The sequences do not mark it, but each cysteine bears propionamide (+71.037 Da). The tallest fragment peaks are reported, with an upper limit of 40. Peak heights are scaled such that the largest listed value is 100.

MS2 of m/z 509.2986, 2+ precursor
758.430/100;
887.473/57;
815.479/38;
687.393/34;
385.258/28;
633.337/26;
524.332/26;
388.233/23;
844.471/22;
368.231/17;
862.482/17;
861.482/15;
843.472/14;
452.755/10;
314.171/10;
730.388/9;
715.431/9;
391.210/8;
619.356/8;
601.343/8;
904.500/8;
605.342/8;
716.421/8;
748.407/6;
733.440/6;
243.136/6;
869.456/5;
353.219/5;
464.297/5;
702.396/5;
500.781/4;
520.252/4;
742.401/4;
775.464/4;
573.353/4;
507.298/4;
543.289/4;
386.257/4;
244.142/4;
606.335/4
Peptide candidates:
1. LEAYRPIR (high)
Modified residues: none; Calculated monoisotopic mass: 1016.5767 Da; Share of listed intensity explained: 76%; From protein: Transitional endoplasmic reticulum ATPase (VCP, P55072); Protein positions: 140-147; Measured neutral mass: 1016.583 Da; Peptide ends: one end was not made by the enzyme; Stretches of unproven order: Y4-R5
Peak assignments: 758.430 = y(6)-NH3; 887.473 = y(7)-NH3; 815.479 = a(7); 687.393 = y(5)-NH3; 385.258 = y(3); 633.337 = b(5); 524.332 = y(4)-NH3; 388.233 = y(6)^2; 368.231 = y(3)-NH3; 843.472 = b(7); 452.755 = y(7)^2; 314.171 = b(3); 730.388 = b(6); 391.210 = int. AYR; 904.500 = y(7); 605.342 = a(5); 243.136 = b(2); 702.396 = a(6); 500.781 = p-NH3^2; 520.252 = int. EAYR; 775.464 = y(6)

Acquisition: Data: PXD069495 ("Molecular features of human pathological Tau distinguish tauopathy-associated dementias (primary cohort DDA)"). Sample: Homo sapiens. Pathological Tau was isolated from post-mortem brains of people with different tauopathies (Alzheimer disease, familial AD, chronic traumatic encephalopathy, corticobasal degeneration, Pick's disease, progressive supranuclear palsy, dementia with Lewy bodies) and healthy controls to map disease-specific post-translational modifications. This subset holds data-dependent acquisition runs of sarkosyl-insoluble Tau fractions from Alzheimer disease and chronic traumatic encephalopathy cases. Experimental condition: material: cerebral cortex; clinical group: chronic traumatic encephalopathy; extract: sarkosyl-insoluble fraction. The peptides come from proteins digested with trypsin. The peptides were measured on timsTOF Pro.